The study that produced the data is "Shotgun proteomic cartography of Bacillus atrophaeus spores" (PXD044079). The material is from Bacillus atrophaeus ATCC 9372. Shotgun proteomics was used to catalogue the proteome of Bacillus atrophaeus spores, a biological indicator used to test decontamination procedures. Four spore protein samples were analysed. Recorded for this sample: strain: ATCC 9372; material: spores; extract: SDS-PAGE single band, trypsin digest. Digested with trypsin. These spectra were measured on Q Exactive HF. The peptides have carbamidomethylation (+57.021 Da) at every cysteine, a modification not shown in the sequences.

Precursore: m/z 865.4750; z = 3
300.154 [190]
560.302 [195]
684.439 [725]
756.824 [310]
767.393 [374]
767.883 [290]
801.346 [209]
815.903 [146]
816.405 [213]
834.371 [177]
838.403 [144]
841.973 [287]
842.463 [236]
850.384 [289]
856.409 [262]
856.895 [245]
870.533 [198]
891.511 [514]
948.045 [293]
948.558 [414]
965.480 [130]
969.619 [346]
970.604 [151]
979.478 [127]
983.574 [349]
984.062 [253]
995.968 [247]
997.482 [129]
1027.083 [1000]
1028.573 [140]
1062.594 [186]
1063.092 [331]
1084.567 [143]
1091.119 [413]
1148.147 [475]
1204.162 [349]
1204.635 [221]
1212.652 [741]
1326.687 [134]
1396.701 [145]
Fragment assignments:
m/z 684.439: y6
m/z 870.533: y8
m/z 969.619: y9
m/z 841.973: y15^2
m/z 891.511: y16^2
m/z 948.045: y17^2
m/z 983.574: y18^2
m/z 1027.083: y19^2
m/z 1062.594: y20^2
m/z 1091.119: y21^2
m/z 1148.147: y22^2
m/z 1212.652: y23^2
m/z 300.154: b3
m/z 1204.162: y23-17^2
m/z 1063.092: y20^2+i
First choice: AVENGASAIVAERELDVSVPVTIVR - almost certain
Modified residues: none; Formula: C112H192N32O38; Precursor mass error: -1.7 ppm; Cleavages seen: 12 of 24; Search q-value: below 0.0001; Protein: UDP-N-acetylmuramoyl-L-alanyl-D-glutamate--2,6-diaminopimelate ligase (murE, A0ABN3Z842); Location: 57-81; Taxon: Bacillus atrophaeus; Observed mass: 2593.403 Da; Residues the ladder does not order: A1-V2, A11-D16, S18-V19, P20-R25